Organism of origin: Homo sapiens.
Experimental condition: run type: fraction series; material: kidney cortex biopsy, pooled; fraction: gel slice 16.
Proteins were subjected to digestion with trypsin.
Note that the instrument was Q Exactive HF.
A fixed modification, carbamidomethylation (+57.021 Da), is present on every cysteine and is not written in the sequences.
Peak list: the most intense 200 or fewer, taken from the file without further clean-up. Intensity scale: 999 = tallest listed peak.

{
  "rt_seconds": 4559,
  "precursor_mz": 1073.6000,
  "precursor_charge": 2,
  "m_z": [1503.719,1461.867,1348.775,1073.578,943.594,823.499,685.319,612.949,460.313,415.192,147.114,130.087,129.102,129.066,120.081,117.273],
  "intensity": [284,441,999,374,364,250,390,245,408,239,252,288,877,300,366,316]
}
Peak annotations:
147.114 y1 +K
460.313 y4 +SLL
943.594 y8
1348.775 y11 +EYL
1461.867 y12 +I
129.066 b2 +GA
685.319 b7
129.102 y1-H2O
130.087 y1-NH3
First choice: GAEADQIIEYLKQQVSLLK
Posterior probability: 90%
Mods: none
Formula: C96H160N24O31
Precursor mass error: +8.1 ppm
Intensity explained: 68%
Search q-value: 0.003
Protein: Aminoacyl tRNA synthase complex-interacting multifunctional protein 1 (AIMP1, Q12904)
Protein positions: 15-33
Order not fixed by the main ion series: G1-A2, E3-I7, E9-L11, K12-V15, S16-L18